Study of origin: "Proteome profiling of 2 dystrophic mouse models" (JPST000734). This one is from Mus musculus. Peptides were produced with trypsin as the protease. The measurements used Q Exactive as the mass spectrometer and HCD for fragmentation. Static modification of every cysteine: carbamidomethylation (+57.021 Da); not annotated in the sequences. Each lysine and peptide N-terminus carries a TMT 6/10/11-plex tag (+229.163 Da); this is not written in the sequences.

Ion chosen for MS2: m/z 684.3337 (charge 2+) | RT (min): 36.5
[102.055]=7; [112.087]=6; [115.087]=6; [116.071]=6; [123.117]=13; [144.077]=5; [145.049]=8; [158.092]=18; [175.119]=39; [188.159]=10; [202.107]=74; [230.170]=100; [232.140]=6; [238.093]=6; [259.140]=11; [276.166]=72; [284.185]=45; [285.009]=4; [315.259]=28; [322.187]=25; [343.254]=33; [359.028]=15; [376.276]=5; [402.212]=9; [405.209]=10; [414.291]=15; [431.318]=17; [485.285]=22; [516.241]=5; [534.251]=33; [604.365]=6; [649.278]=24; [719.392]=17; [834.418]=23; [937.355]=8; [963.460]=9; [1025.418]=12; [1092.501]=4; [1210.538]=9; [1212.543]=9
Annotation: 175.119 y(1) +R, 276.166 y(2) +T, 405.209 y(3) +E, 534.251 y(4) +E, 649.278 y(5) +D, 1025.418 y(8) +AW[Trp->Kynurenin]D, 343.254 b(1) +I, 414.291 b(2) +A, 604.365 b(3) +W[Trp->Kynurenin], 719.392 b(4) +D, 834.418 b(5) +D, 963.460 b(6) +E, 1092.501 b(7) +E, 158.092 y(1)-NH3, 259.140 y(2)-NH3, 516.241 y(4)-H2O, 937.355 y(7)-NH3, 315.259 a(1), 102.055 immonium E, 112.087 immonium R-NH3, 230.170 intact tag
Assignment: IAW[Trp->Kynurenin]DDEETR - 90%
Modifications: oxidation to kynurenine on W3
Calculated monoisotopic mass: 1366.6568 Da
Cleavages seen: 8 of 8
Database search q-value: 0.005
From protein: Propionyl-CoA carboxylase alpha chain, mitochondrial (Pcca, Q91ZA3)
Position in protein: 227-235
Protein's organism: Mus musculus
Measured neutral mass: 1366.653 Da